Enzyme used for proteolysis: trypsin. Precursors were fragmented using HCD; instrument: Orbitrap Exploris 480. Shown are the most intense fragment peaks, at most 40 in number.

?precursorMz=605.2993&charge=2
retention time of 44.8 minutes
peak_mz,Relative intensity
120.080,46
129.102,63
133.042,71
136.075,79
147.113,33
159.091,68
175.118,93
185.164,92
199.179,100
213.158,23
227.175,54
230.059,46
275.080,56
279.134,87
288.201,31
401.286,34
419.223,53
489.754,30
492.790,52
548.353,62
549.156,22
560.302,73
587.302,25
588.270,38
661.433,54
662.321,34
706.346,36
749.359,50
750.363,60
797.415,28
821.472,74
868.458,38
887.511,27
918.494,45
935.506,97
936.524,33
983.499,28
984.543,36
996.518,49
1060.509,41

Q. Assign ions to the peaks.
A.
935.506 → y7
175.118 → y1
821.472 → y6
133.042 → a1
548.353 → y4
275.080 → b2
661.433 → y5
120.080 → F immonium
918.494 → y7-17
401.286 → y3
288.201 → y2
549.156 → b4

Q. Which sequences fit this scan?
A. C(cam)NNC(cam)LFLIR
Reliability: firm, 99%

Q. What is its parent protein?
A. Mediator of RNA polymerase II transcription subunit 27 (CELE_R09F10.3, Q23026), residues 140 to 148.

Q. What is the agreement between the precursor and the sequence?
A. theoretical_mz=605.2970; error=+3.8 ppm.